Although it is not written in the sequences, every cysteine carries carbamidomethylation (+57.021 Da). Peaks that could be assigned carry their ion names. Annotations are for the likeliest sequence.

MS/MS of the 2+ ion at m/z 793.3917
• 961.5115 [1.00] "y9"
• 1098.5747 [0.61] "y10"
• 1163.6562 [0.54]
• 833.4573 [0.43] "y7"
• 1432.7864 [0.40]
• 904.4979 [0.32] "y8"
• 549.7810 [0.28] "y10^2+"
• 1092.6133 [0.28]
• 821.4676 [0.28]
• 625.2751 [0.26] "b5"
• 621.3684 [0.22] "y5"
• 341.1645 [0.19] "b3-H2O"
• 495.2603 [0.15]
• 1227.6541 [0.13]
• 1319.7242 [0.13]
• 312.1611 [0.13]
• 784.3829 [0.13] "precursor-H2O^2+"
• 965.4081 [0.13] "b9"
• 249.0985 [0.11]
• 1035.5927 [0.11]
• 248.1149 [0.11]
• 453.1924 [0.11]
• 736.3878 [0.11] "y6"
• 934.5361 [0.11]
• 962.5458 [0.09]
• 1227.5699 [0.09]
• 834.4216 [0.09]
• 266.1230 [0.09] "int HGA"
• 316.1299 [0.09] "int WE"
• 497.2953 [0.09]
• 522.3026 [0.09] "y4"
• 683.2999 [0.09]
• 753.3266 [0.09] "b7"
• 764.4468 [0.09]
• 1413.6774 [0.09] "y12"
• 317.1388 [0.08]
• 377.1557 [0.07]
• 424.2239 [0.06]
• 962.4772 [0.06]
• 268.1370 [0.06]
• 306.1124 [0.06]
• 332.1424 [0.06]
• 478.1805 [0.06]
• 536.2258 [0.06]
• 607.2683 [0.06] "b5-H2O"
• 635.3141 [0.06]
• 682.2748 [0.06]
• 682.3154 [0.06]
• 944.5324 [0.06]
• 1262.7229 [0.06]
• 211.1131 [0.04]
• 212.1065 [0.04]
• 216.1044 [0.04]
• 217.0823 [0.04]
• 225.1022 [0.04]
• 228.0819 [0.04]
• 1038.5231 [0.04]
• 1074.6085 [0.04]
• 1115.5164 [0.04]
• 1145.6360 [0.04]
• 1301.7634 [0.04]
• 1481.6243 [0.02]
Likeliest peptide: ATWEHGAPDVALYR
Estimated confidence: secure
Elemental formula: C72H104N20O21
Theoretical neutral mass: 1584.7685 Da
Explained intensity: 48%
Cleavages seen: 8 of 13
Measured neutral mass: 1584.769 Da
Stretches of unproven order: A1-T2, W3-E4, A11-R14

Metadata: Taxon: Oncorhynchus mykiss. Rainbow trout were bath-exposed to Yersinia ruckeri biotype 1 (CSF007-82) or biotype 2 (A7959-11), or mock-exposed to sterile broth, and the posterior intestinal mucosa was sampled to profile proteome changes. Pools of three fish form three biological replicates per group; these runs are the information-dependent acquisition runs at 3 days post exposure. Experimental condition: material: posterior intestinal mucosa; treatment: mock exposure (sterile tryptic soya broth); time: 3 days post exposure; extract: FASP tryptic digest. The protein sample was treated with trypsin for digestion. Spectra were acquired on TripleTOF 5600.